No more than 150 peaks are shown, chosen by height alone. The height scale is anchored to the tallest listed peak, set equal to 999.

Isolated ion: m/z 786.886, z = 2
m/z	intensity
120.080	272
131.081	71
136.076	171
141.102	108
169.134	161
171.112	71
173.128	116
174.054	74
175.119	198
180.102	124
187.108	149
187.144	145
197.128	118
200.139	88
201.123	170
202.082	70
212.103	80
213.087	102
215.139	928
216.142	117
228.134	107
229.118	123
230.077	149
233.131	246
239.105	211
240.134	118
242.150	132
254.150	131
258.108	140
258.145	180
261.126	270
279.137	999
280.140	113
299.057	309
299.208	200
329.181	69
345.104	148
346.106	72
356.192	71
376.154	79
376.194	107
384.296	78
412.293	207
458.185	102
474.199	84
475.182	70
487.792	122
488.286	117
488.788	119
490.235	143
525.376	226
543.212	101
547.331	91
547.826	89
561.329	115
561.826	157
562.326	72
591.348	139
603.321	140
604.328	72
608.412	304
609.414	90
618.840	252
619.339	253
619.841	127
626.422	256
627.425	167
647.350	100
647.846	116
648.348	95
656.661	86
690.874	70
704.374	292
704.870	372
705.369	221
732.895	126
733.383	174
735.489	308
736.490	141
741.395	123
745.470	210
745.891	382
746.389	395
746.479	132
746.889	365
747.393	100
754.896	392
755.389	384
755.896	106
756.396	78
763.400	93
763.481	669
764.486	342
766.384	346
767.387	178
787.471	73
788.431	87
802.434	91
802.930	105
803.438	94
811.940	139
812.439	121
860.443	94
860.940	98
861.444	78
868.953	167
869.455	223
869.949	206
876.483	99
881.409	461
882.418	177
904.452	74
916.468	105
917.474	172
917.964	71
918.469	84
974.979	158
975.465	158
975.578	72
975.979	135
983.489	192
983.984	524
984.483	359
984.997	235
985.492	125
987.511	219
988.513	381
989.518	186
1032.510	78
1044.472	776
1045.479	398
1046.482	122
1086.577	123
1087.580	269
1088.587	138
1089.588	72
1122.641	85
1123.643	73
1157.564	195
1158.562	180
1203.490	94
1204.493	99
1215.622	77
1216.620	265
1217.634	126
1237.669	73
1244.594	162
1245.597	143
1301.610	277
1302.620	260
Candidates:
  ASLGSLYDYINSNR | confident
PTMs: none
Formula: C68H105N19O24
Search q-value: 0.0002
Protein match: Mitogen-activated protein kinase kinase kinase 20 (MAP3K20, Q9NYL2)
Location: 85-98
Species: Homo sapiens
Precursor neutral mass: 1571.757 Da
Peptide ends: one end was not made by the enzyme
Order not shown by the fragments: A1-L3, S12-N13
Identified fragments: 131.081: a2 | 136.076: imm Y | 175.119: y1 | 254.150: b3-H2O | 329.181: b4 | 376.194: y3 | 490.235: y4 | 603.321: y5 | 604.328: y5 M+1 | 766.384: y6 | 767.387: y6 M+1 | 881.409: y7 | 882.418: y7 M+1 | 1044.472: y8 | 1045.479: y8 M+1 | 1046.482: y8 M+2 | 1157.564: y9 | 1158.562: y9 M+1 | 1244.594: y10 | 1245.597: y10 M+1 | 1301.610: y11 | 1302.620: y11 M+1

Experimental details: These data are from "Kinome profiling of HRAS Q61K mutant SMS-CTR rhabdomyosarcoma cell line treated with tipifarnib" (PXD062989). Sampled organism(s): Homo sapiens. The sample: strain: SMS-CTR; material: rhabdomyosarcoma cell line; genotype: HRAS Q61K mutant; extract: multiplexed kinase inhibitor bead enrichment. Proteins were digested with trypsin. Data were collected with HCD fragmentation on Q Exactive HF.